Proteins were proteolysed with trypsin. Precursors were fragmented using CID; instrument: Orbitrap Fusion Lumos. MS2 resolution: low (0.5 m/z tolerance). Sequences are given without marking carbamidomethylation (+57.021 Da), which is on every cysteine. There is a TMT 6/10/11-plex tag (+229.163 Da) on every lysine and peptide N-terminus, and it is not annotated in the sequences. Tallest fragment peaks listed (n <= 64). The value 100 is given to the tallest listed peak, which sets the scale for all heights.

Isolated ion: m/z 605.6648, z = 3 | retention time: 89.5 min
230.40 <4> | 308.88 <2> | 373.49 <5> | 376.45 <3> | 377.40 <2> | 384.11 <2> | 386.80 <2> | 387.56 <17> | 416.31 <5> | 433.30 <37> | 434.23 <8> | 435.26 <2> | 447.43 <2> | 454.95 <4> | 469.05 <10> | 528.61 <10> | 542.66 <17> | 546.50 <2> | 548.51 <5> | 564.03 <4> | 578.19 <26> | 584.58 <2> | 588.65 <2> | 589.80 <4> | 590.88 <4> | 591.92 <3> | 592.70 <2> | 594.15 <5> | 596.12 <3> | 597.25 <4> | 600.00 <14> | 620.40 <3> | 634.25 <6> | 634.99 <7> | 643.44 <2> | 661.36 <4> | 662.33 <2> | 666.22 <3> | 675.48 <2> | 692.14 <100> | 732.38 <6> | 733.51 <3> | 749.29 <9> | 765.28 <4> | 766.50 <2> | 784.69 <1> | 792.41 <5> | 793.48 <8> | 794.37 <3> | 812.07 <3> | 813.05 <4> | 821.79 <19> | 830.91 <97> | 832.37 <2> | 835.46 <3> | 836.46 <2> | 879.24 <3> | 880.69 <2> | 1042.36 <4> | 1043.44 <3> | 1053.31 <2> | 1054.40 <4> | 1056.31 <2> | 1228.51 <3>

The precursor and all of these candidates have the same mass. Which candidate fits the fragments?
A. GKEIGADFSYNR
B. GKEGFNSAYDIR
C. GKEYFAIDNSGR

Answer: C

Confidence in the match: 0.99
Ion assignments:
b8²⁺	692.14
y4	433.30
b6²⁺	578.19
b5²⁺	542.66
b3²⁺	387.56
parent-H2O³⁺	600.00
b4²⁺	469.05
b9²⁺	749.29
y4 isotope	434.23
y7	732.38
b10²⁺	792.41
y4-NH3	416.31
y6	661.36
y7 isotope	733.51
y6 isotope	662.33